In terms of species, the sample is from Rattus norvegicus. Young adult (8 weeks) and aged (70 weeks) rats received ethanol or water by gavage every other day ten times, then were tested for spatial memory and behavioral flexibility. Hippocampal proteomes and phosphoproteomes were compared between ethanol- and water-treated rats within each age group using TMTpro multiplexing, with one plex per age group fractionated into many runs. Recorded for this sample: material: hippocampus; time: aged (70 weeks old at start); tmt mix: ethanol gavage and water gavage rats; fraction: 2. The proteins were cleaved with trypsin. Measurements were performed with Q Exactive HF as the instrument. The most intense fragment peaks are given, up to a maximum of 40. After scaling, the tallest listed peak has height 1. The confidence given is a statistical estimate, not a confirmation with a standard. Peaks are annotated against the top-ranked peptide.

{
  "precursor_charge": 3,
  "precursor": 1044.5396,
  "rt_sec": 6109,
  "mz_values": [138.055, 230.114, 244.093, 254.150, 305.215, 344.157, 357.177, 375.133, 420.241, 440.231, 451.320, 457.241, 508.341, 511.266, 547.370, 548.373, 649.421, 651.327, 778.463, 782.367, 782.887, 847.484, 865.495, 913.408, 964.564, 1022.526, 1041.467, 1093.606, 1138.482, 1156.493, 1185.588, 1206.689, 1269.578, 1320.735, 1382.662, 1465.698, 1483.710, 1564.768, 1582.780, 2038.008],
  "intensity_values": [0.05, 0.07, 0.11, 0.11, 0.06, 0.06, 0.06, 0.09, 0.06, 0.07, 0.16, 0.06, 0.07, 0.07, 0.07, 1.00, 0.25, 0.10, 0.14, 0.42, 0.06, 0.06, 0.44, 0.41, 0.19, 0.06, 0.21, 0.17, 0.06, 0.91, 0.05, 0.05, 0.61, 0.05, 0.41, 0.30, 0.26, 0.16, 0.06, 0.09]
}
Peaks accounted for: 451.320 is y1; 548.373 is y2; 649.421 is y3; 778.463 is y4; 865.495 is y5; 964.564 is y6; 1093.606 is y7; 1206.689 is y8; 1320.735 is y9; 420.241 is b1; 651.327 is b4; 782.367 is b5; 913.408 is b6; 1041.467 is b7; 1156.493 is b8; 1269.578 is b9; 1382.662 is b10; 1483.710 is b11; 1582.780 is b12; 847.484 is y5-H2O; 1138.482 is b8-H2O; 1465.698 is b11-H2O; 1564.768 is b12-H2O; 230.114 is internal TQ; 244.093 is internal QD; 344.157 is internal TQN; 357.177 is internal QDL; 375.133 is internal MQD; 457.241 is internal TQNL; 305.215 is cleaved tag
Leading candidate: [TMTpro]-DSGSMMQDLLTVTQNLEVSETPK[TMTpro] [firm, 99%]
Mods: a TMTpro tag on the N-terminus and a TMTpro tag on K23; Chemical formula: C120[13C]14H225N29[15N]4O47S2; Precursor error: -1.7 ppm; Explained intensity: 91%; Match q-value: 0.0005; Order taken from the database: S2-S4, T13-Q14